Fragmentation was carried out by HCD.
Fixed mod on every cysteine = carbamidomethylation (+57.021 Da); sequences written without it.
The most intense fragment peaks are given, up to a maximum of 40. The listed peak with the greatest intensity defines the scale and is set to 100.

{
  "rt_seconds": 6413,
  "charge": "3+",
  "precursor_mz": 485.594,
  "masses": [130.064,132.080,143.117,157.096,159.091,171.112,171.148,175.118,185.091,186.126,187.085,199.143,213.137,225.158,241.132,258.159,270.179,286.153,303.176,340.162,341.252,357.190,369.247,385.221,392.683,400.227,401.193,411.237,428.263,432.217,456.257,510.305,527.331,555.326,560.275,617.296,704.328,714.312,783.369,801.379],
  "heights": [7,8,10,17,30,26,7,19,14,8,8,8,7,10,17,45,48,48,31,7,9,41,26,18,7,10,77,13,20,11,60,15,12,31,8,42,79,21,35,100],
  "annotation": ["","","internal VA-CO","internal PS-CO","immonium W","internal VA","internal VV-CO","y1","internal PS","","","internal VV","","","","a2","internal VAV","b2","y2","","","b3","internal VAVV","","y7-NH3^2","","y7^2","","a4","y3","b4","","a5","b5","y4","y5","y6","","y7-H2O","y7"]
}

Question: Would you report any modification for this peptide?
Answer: None to report.

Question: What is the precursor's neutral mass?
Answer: (m/z − 1.00728) × 3 = 1453.760 Da.

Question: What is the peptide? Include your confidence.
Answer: WVAVVVPSGQEQR, 99%

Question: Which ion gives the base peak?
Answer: The signal at m/z 801.379 corresponds to y7, namely the last 7 residues (PSGQEQR), charge 1+.

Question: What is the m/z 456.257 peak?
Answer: Assignment for m/z 456.257: b4, i.e. the first 4 residues (WVAV), charge 1+.

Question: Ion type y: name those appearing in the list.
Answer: y1, y2, y3, y4, y5, y6 and y7.

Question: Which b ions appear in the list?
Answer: b2, b3, b4 and b5.